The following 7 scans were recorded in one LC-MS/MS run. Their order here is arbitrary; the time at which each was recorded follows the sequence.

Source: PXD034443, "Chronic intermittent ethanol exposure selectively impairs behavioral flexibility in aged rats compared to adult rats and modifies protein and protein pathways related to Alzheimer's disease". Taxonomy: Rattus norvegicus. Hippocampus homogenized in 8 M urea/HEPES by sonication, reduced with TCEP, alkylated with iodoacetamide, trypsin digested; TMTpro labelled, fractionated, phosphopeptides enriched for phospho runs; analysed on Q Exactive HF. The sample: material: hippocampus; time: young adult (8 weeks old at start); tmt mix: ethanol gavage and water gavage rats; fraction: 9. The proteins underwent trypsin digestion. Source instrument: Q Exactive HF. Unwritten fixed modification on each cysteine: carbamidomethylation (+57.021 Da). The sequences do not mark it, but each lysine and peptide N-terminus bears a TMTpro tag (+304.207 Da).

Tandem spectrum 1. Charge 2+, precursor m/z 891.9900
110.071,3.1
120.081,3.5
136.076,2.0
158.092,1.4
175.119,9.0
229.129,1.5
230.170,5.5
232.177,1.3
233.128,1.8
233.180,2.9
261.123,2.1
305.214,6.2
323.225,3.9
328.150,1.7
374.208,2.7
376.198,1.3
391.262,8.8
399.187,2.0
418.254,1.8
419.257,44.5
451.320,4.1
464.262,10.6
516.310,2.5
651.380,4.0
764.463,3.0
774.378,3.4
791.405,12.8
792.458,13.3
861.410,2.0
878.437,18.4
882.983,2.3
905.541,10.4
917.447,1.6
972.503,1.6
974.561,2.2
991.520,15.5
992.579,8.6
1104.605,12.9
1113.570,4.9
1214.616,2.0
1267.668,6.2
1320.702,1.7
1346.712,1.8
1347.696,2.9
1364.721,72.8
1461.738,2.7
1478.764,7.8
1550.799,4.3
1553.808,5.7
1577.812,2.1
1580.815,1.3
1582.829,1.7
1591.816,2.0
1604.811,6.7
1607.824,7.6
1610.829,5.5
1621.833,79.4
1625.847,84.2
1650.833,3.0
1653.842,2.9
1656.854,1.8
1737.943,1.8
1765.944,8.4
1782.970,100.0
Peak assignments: 120.081 (immonium F) | 136.076 (immonium Y) | 158.092 (y1-NH3) | 175.119 (y1) | 229.129 (y2-NH3) | 233.128 (int(PY-CO)) | 261.123 (int(PY)) | 305.214 (whole tag) | 328.150 (int(PTE)) | 374.208 (int(PYL)) | 376.198 (y3-NH3) | 391.262 (a1) | 399.187 (int(PTEA)) | 419.257 (b1) | 464.262 (y4) | 516.310 (b2) | 651.380 (a3) | 764.463 (a4) | 774.378 (y7-NH3) | 791.405 (y7) | 792.458 (b4) | 861.410 (y8-NH3) | 878.437 (y8) | 882.983 (p-H2O^2) | 905.541 (b5) | 974.561 (b6-H2O) | 991.520 (y9) | 992.579 (b6) | 1104.605 (y10) | 1267.668 (y11) | 1346.712 (y12-H2O) | 1347.696 (y12-NH3) | 1364.721 (y12) | 1782.970 (p)
Ranking: {"NPYLLSPTEAFAR": "99%"}
Retention time: 87.9 min

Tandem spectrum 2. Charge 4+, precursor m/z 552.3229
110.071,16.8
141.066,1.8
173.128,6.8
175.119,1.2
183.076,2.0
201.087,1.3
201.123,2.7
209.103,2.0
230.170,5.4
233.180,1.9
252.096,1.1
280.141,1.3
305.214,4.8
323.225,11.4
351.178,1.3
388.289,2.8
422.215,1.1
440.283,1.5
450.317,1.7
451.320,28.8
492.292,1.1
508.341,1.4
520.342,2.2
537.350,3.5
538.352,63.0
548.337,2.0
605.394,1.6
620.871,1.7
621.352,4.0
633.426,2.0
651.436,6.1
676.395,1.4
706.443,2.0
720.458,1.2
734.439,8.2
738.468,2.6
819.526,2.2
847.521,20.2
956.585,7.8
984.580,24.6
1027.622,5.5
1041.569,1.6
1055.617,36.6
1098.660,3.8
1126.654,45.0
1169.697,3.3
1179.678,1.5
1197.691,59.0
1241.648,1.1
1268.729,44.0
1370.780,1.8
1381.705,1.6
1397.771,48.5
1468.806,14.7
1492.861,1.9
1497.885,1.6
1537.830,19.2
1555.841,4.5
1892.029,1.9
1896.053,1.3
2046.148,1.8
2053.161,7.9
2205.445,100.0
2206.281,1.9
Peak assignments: 110.071 (immonium H) | 173.128 (int(SL-CO)) | 183.076 (int(AE-H2O)) | 201.087 (int(AE)) | 201.123 (int(SL)) | 209.103 (int(HA)) | 280.141 (int(HAA)) | 305.214 (whole tag) | 351.178 (int(HAAA)) | 451.320 (y1) | 492.292 (int(QLLH)) | 520.342 (y2-H2O) | 538.352 (y2) | 621.352 (b3) | 633.426 (y3-H2O) | 651.436 (y3) | 706.443 (a4) | 720.458 (y4-H2O) | 734.439 (b4) | 738.468 (y4) | 819.526 (a5) | 847.521 (b5) | 956.585 (a6) | 984.580 (b6) | 1027.622 (a7) | 1055.617 (b7) | 1098.660 (a8) | 1126.654 (b8) | 1169.697 (a9) | 1179.678 (b9-H2O) | 1197.691 (b9) | 1268.729 (b10) | 1397.771 (b11) | 1468.806 (b12) | 1537.830 (b13-H2O) | 1555.841 (b13) | 2206.281 (p)
Ranking: {"STQLLHAAAAEASLSK": "99%"}
Retention time: 54.3 min

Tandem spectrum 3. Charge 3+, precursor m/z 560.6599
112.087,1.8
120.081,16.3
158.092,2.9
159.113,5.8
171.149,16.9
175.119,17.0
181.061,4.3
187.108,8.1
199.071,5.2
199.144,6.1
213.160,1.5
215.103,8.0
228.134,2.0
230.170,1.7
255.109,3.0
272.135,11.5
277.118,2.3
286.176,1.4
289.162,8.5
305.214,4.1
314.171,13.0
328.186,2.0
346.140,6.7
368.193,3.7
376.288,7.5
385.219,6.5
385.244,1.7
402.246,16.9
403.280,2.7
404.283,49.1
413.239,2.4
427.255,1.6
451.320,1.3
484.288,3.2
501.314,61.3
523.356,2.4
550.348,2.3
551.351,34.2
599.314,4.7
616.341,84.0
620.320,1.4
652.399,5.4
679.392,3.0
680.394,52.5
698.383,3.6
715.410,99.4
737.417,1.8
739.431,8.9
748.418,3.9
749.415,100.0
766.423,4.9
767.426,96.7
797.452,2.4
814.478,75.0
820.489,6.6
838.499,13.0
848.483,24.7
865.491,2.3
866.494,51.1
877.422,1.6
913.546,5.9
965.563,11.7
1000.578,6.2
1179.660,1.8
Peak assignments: 112.087 (immonium R-NH3) | 120.081 (immonium F) | 158.092 (y1-NH3) | 159.113 (int(SV-CO)) | 171.149 (int(VV-CO)) | 175.119 (y1) | 187.108 (int(SV)) | 199.144 (int(VV)) | 213.160 (int(VL)) | 215.103 (int(VD)) | 228.134 (int(LN)) | 272.135 (y2-NH3) | 277.118 (int(FE)) | 286.176 (int(SVV)) | 289.162 (y2) | 305.214 (whole tag) | 314.171 (int(VVD)) | 328.186 (int(DVL)) | 376.288 (a1) | 385.219 (y3-NH3) | 385.244 (int(SVVV)) | 402.246 (y3) | 404.283 (b1) | 413.239 (int(VVVD)) | 427.255 (int(VDVL)) | 484.288 (y4-NH3) | 501.314 (y4) | 523.356 (a2) | 551.351 (b2) | 599.314 (y5-NH3) | 616.341 (y5) | 652.399 (a3) | 680.394 (b3) | 698.383 (y6-NH3) | 715.410 (y6) | 739.431 (a4) | 749.415 (b4-H2O) | 767.426 (b4) | 797.452 (y7-NH3) | 814.478 (y7) | 838.499 (a5) | 848.483 (b5-H2O) | 866.494 (b5) | 913.546 (y8) | 965.563 (b6) | 1000.578 (y9) | 1179.660 (b8)
Ranking: {"VFESVVVDVLNR": "99%"}
Retention time: 104.0 min

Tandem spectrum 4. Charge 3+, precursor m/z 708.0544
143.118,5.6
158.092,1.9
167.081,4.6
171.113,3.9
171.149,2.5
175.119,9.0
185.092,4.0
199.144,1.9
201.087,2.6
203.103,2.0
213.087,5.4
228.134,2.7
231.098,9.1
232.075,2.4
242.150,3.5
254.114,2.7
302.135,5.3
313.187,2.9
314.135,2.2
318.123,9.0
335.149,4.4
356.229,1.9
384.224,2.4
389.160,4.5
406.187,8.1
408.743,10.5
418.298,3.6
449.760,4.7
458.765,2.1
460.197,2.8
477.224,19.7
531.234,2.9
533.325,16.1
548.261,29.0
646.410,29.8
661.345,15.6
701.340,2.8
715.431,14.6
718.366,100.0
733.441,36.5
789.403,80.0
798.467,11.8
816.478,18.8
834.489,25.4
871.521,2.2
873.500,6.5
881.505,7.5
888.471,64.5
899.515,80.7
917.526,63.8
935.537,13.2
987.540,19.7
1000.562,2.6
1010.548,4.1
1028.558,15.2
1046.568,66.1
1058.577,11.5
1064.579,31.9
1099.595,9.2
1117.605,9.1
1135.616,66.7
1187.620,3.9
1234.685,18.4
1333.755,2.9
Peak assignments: 143.118 (int(AV-CO)) | 158.092 (y1-NH3) | 171.113 (int(AV)) | 171.149 (int(VV-CO)) | 175.119 (y1) | 185.092 (int(TT-H2O)) | 199.144 (int(VV)) | 201.087 (int(EA)) | 203.103 (int(TT)) | 213.087 (int(TE-H2O)) | 228.134 (int(VAG)) | 231.098 (int(TE)) | 232.075 (int(AC)) | 242.150 (int(AGI)) | 302.135 (int(TEA)) | 313.187 (int(AGIA)) | 318.123 (y2-NH3) | 335.149 (y2) | 389.160 (y3-NH3) | 406.187 (y3) | 418.298 (b1) | 460.197 (y4-NH3) | 477.224 (y4) | 531.234 (y5-NH3) | 533.325 (b2) | 548.261 (y5) | 646.410 (b3) | 661.345 (y6) | 701.340 (y7-NH3) | 715.431 (b4-H2O) | 718.366 (y7) | 733.441 (b4) | 789.403 (y8) | 816.478 (b5-H2O) | 834.489 (b5) | 888.471 (y9) | 917.526 (b6-H2O) | 935.537 (b6) | 987.540 (y10) | 1046.568 (b7-H2O) | 1058.577 (y11) | 1064.579 (b7) | 1117.605 (b8-H2O) | 1135.616 (b8) | 1187.620 (y12) | 1234.685 (b9) | 1333.755 (b10)
Ranking: {"LDLSTTEAVVAGIAAACR": "99%"}
Retention time: 104.2 min

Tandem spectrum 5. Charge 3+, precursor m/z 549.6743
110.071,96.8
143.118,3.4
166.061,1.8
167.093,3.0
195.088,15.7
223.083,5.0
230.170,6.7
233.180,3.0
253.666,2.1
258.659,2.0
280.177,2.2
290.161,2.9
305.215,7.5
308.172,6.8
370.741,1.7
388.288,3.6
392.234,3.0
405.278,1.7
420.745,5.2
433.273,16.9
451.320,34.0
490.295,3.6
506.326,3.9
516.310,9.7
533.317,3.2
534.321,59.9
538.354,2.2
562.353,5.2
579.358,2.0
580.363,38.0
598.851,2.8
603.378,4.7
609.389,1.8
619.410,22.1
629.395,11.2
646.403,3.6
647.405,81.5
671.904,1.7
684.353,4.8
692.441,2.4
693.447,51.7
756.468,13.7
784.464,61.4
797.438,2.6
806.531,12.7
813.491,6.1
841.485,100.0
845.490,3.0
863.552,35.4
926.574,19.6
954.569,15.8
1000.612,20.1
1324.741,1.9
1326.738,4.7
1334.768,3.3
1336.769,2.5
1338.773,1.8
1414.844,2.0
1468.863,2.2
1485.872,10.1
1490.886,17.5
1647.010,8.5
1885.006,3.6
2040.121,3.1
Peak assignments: 110.071 (immonium H) | 167.093 (int(HG-CO)) | 195.088 (int(HG)) | 305.215 (whole tag) | 308.172 (int(IHG)) | 405.278 (a1) | 433.273 (b1) | 451.320 (y1) | 506.326 (a2) | 516.310 (b2-H2O) | 534.321 (b2) | 562.353 (y2-H2O) | 580.363 (y2) | 598.851 (b8^2) | 619.410 (a3) | 629.395 (b3-H2O) | 647.405 (b3) | 693.447 (y3) | 756.468 (a4) | 784.464 (b4) | 806.531 (y4) | 813.491 (a5) | 841.485 (b5) | 863.552 (y5) | 926.574 (a6) | 954.569 (b6) | 1000.612 (y6) | 1647.010 (p)
Ranking: {"QTIHGILEK": "99%"}
Retention time: 57.3 min

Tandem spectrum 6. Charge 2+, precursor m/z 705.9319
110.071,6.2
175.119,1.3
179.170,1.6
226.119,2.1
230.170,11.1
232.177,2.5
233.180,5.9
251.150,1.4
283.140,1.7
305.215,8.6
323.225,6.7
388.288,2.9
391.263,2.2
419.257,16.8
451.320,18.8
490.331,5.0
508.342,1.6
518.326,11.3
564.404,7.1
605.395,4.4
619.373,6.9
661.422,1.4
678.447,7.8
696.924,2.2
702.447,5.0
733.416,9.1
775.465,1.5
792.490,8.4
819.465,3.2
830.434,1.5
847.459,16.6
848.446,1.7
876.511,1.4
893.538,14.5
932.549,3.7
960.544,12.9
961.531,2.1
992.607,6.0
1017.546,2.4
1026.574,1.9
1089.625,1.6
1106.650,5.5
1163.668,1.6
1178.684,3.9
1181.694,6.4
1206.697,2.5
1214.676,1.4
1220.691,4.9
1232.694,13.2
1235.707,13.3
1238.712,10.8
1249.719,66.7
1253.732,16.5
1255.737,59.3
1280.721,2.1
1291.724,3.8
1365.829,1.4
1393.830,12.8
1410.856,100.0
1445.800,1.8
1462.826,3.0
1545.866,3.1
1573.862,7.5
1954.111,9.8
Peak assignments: 305.215 (whole tag) | 391.263 (a1) | 419.257 (b1) | 451.320 (y1) | 490.331 (a2) | 518.326 (b2) | 564.404 (y2) | 619.373 (b3) | 661.422 (y3-NH3) | 678.447 (y3) | 696.924 (p-H2O^2) | 733.416 (b4) | 775.465 (y4-NH3) | 792.490 (y4) | 819.465 (a5) | 830.434 (b5-NH3) | 847.459 (b5) | 876.511 (y5-NH3) | 893.538 (y5) | 932.549 (a6) | 960.544 (b6) | 992.607 (y6) | 1410.856 (p)
Ranking: {"NVTNNLK": "99%"}
Retention time: 48.0 min

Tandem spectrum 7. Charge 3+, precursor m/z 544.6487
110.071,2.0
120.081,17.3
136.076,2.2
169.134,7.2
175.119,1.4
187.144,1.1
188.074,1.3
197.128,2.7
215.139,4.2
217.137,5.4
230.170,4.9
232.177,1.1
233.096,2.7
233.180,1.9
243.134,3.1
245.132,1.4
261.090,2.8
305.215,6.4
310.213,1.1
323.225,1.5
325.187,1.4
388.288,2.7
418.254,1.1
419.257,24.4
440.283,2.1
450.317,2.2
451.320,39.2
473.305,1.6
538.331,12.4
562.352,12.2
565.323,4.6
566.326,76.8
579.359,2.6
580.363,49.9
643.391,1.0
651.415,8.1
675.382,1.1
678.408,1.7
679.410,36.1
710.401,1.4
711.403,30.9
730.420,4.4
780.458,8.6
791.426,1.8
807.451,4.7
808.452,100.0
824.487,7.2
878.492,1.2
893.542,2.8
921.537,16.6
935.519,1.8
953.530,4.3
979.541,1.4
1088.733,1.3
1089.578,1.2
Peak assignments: 120.081 (immonium F) | 215.139 (int(IE-CO)) | 217.137 (int(LM-CO)) | 233.096 (int(ME-CO)) | 243.134 (int(IE)) | 245.132 (int(LM)) | 261.090 (int(ME)) | 305.215 (whole tag) | 419.257 (b1) | 451.320 (y1) | 538.331 (a2) | 562.352 (y2-H2O) | 566.326 (b2) | 580.363 (y2) | 651.415 (a3) | 679.410 (b3) | 711.403 (y3) | 780.458 (a4) | 791.426 (b4-NH3) | 808.452 (b4) | 824.487 (y4) | 893.542 (a5) | 921.537 (b5) | 935.519 (y5-H2O) | 953.530 (y5)
Ranking: {"NFIELMEK": "99%"}
Retention time: 93.3 min